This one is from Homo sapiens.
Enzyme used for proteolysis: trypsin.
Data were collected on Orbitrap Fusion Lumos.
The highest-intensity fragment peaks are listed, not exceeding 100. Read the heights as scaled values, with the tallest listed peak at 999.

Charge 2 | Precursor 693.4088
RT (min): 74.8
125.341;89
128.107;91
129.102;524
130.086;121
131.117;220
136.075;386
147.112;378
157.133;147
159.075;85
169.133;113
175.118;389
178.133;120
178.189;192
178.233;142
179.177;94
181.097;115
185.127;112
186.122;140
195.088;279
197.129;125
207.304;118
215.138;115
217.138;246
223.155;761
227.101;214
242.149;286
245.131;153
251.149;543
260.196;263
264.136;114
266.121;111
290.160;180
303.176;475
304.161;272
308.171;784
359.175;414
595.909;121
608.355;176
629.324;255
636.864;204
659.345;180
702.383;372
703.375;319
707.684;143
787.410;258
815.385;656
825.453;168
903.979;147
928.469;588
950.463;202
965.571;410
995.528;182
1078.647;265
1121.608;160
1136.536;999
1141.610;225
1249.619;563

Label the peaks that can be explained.
y1-H2O 129.102
y1-NH3 130.086
imm Y 136.075
y1 147.112
y2 260.196
b3-H2O 290.160
b3 308.171
y10^2 608.355
y11^2 636.864
b7 825.453
y8 965.571
b9-H2O 995.528
y9 1078.647

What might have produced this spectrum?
{"IGHIQYLSTIIK": "99%"}

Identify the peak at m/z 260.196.
m/z: 260.196 | Ion: y2 | Description: the last 2 residues (IK), charge 1+